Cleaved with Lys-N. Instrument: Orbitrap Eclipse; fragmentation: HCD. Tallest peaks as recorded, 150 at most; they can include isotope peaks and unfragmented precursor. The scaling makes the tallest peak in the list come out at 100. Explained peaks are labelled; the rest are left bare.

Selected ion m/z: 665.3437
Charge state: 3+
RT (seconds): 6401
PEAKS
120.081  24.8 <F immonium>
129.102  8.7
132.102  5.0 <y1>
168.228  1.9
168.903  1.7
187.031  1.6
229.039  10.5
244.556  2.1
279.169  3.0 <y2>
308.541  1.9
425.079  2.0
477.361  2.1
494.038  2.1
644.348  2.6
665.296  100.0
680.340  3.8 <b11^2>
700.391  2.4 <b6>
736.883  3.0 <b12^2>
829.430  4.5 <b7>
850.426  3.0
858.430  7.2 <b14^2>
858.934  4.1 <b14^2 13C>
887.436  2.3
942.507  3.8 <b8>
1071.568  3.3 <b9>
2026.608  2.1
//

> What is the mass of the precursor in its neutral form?
Subtract 1.00728 from the m/z and multiply the result by 3: 1993.009 Da.

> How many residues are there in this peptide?
16 residues.

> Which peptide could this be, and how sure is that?
KLSIEEELEKC[+57.0215]IQDFL, probability 99%

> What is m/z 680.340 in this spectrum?
m/z 680.340 is labelled b11^2, which refers to the first 11 residues (KLSIEEELEKC), charge 2+.

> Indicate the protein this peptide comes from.
BTB/POZ domain-containing protein KCTD16 (KCTD16, Q68DU8), residues 388 to 403.

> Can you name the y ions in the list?
y1 and y2.